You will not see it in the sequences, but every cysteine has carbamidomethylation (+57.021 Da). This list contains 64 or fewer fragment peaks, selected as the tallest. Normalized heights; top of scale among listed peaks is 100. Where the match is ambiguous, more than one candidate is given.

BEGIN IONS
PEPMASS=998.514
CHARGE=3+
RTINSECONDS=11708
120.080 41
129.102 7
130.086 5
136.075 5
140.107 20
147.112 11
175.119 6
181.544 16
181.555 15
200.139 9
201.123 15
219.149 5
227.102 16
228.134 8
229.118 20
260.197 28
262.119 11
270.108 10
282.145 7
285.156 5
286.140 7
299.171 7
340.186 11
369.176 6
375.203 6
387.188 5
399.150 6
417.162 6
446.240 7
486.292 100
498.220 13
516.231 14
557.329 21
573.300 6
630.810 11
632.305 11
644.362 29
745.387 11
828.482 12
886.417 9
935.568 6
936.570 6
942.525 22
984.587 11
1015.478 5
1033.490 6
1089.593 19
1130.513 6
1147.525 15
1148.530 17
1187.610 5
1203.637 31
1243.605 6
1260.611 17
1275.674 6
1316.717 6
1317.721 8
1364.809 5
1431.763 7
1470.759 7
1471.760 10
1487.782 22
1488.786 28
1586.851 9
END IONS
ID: VEGTEPTTAFNLFVGNLNFNK(+56.03)SAPELK
Confidence: 90%
Alternative assignments: none
Modifications: propionylation on K21; Elemental formula: C136H209N33O43; Share of listed intensity explained: 79%; Cleavages seen: 20 of 26; From protein: Nucleolin (NCL, P19338); Residues: 298-324; Organism: Homo sapiens; Measured neutral mass: 2992.520 Da; Residues whose order the peaks leave open: V1-E2, P6-A9, G15-N16, P24-E25
Assignments: [(486.292, "y_4"), (120.080, "imm F"), (1203.637, "y_10"), (644.362, "y_6"), (1488.786, "y_13 iso1"), (260.197, "y_2"), (942.525, "y_8"), (1487.782, "y_13"), (557.329, "y_5"), (229.118, "b_2"), (1089.593, "y_9"), (1148.530, "b_11 iso1"), (1260.611, "b_12"), (227.102, "int. EP"), (1147.525, "b_11"), (201.123, "a_2"), (516.231, "b_5"), (498.220, "b_5-H2O"), (828.482, "y_7"), (147.112, "y_1"), (632.305, "int. PTTAFN"), (340.186, "int. PEL"), (262.119, "int. FN"), (1471.760, "y_13-NH3 iso1"), (886.417, "b_9"), (1586.851, "y_14"), (200.139, "int. NL-CO"), (1317.721, "y_11 iso1"), (228.134, "int. NL"), (1470.759, "y_13-NH3"), (299.171, "int. NK(+56.03)"), (446.240, "int. FNK(+56.03)"), (286.140, "b_3"), (129.102, "y_1-H2O"), (417.162, "int. EGTE"), (375.203, "int. FNL"), (369.176, "b_4-H2O"), (1316.717, "y_11"), (1033.490, "b_10"), (387.188, "b_4"), (130.086, "y_1-NH3"), (1015.478, "b_10-H2O"), (285.156, "int. GNL")]

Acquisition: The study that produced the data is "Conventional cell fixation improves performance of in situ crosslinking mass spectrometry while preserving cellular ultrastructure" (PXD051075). Organisms in this study: Escherichia coli and Homo sapiens. Recorded for this sample: strain: A549; material: cells; treatment: 4% formaldehyde fixation; dose: 1 mM labeling reagent; time: 30 min labeling; medium: Ham's F-12K with 10% FBS. The peptides result from digestion with trypsin. Fragmentation by HCD; spectra measured on Orbitrap Eclipse.